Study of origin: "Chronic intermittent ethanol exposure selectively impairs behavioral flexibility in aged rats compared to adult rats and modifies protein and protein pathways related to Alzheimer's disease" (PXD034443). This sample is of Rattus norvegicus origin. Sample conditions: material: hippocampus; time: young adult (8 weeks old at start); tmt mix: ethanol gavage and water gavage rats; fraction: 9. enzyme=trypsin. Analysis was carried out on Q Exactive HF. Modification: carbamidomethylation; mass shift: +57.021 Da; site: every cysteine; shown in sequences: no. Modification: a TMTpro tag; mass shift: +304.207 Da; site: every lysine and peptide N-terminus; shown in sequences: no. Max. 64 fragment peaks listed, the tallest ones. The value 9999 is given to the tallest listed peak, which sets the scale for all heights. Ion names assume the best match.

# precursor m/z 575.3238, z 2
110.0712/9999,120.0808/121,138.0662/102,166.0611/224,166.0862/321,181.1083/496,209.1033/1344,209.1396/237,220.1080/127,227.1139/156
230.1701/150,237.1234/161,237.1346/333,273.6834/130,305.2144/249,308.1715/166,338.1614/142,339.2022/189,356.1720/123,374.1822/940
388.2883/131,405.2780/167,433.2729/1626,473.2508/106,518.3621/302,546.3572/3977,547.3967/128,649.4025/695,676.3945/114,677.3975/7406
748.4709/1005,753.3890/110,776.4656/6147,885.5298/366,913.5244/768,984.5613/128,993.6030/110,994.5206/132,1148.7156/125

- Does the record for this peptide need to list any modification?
  Modifications to report: none.

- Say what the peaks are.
  166.09 = y1, 237.12 = y2, 374.18 = y3, 473.25 = y4, 433.27 = b1, 546.36 = b2, 677.40 = b3, 776.47 = b4, 913.52 = b5, 984.56 = b6, 356.17 = y3-H2O, 405.28 = a1, 518.36 = a2, 649.40 = a3, 748.47 = a4, 885.53 = a5, 181.11 = internal HA-CO, 209.10 = internal HA, 209.14 = internal VH-CO, 237.13 = internal VH, 308.17 = internal VHA, 110.07 = Imm-H, 120.08 = Imm-F, 305.21 = tag ion

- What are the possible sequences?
  QLMVHAF
How sure: almost certain

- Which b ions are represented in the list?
  b1, b2, b3, b4, b5 and b6.

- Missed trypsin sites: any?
  None present.

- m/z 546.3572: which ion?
  At m/z 546.3572 the ion is b2, which denotes the first 2 residues (QL), charge 1+.